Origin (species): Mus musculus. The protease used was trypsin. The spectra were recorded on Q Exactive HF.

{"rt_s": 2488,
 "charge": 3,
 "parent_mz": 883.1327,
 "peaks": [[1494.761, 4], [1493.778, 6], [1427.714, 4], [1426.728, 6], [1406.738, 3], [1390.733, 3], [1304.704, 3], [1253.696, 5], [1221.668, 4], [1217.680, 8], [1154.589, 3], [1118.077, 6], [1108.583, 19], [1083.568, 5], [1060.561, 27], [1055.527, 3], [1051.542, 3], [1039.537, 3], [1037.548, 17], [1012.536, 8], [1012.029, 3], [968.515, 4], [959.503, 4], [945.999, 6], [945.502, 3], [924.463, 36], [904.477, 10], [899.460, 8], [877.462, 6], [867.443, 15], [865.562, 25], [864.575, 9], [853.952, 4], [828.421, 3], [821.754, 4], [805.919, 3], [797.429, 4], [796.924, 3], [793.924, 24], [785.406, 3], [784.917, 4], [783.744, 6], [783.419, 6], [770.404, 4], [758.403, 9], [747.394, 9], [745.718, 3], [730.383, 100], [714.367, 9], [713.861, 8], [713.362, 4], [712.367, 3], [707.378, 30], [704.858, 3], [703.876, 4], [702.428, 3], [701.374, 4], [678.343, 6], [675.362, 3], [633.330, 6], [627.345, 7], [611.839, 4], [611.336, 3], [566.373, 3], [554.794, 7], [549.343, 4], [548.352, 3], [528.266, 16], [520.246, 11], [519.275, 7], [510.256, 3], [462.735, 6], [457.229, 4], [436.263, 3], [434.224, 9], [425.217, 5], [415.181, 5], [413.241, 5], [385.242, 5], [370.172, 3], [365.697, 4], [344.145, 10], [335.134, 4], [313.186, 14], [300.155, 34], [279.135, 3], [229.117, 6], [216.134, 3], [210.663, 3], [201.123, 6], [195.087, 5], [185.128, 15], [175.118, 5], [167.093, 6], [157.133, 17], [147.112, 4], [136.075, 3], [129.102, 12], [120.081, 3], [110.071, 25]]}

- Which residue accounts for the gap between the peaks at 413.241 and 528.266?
  The two peaks differ by 115.025; this matches aspartate (D), residue mass 115.027.

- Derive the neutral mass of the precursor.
  2646.376 Da, calculated as (m/z − 1.00728) × 3.

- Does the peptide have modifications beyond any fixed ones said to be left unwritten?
  Modifications to report: none.

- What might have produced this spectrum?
  ALDLDPSKTNVSGGAIALGHPLGGSGSR 99%

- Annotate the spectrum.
  175.118 → y1
520.246 → y6
633.330 → y7
730.383 → y8
365.697 → y8 2+
867.443 → y9
434.224 → y9 2+
924.463 → y10
462.735 → y10 2+
1037.548 → y11
519.275 → y11 2+
1108.583 → y12
554.794 → y12 2+
1221.668 → y13
611.336 → y13 2+
675.362 → y15 2+
1406.738 → y16
703.876 → y16 2+
1493.778 → y17
747.394 → y17 2+
796.924 → y18 2+
853.952 → y19 2+
904.477 → y20 2+
968.515 → y21 2+
1012.029 → y22 2+
1060.561 → y23 2+
1118.077 → y24 2+
821.754 → y26 3+
185.128 → b2
300.155 → b3
413.241 → b4
528.266 → b5
1055.527 → b10
1154.589 → b11
678.343 → b14 2+
1426.728 → b15
713.861 → b15 2+
770.404 → b16 2+
805.919 → b17 2+
959.503 → b20 2+
712.367 → y8-H2O
713.362 → y8-NH3
425.217 → y9-H2O 2+
510.256 → b5-H2O
704.858 → b15-H2O 2+
157.133 → a2
385.242 → a4
877.462 → prec-NH3 3+
167.093 → int. GH-CO
195.087 → int. GH
201.123 → int. LD-CO
216.134 → int. SK
229.117 → int. LD
313.186 → int. PSK
344.145 → int. DLD
457.229 → int. LDLD
627.345 → int. PSKTNV
110.071 → imm(H)
611.839 → y13 2+ isotope
714.367 → b15 2+ isotope
797.429 → y18 2+ isotope
1012.536 → y22 2+ isotope